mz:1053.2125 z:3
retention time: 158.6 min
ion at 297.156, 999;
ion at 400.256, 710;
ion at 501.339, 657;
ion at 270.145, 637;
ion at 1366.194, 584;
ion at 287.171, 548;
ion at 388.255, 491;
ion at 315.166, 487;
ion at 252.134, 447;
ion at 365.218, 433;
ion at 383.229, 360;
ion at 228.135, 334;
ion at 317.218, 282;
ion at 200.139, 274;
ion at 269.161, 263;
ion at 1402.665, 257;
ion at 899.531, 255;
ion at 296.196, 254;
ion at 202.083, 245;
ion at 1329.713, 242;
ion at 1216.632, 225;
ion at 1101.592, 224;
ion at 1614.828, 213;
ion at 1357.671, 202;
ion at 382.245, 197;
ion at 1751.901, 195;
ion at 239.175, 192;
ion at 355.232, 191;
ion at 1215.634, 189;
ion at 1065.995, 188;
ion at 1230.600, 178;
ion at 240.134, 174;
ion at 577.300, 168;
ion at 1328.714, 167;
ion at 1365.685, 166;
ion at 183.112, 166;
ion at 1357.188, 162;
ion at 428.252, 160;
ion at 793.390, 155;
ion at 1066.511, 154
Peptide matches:
  LGGSLPATLYAQYAHNTALNSDNNAVLAGLK	0.90
Mods: none | Monoisotopic mass: 3156.6204 Da | Mass error: -1.5 ppm | Intensity explained: 70% | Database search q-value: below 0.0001 | Organism: Chlorobaculum tepidum | Stretches of unproven order: L1-G3, P6-A14, H15-A18, S21-D22, N23-V26, G29-K31
Assigned peaks:
y3	317.22
y4	388.26
y5	501.34
y9	899.53
y11	1101.59
y12	1215.63
y13	1328.71
y17	1751.90
y26 2+	1365.69
b3	228.14
b4	315.17
b5	428.25
y26-NH3 2+	1357.19
b4-H2O	297.16
a3	200.14
a4	287.17
a5	400.26
int NS	202.08
int PAT-H2O	252.13
int PAT	270.15
int AVLA	355.23
int LPAT	383.23
y12 isotope	1216.63
y13 isotope	1329.71

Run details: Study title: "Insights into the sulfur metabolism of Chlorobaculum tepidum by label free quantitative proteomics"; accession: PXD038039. This one is from Chlorobaculum tepidum TLS. Sample conditions: material: whole cell lysate; time: 40 hours post incubation. The enzyme used for digestion was trypsin. The fragments were produced by HCD.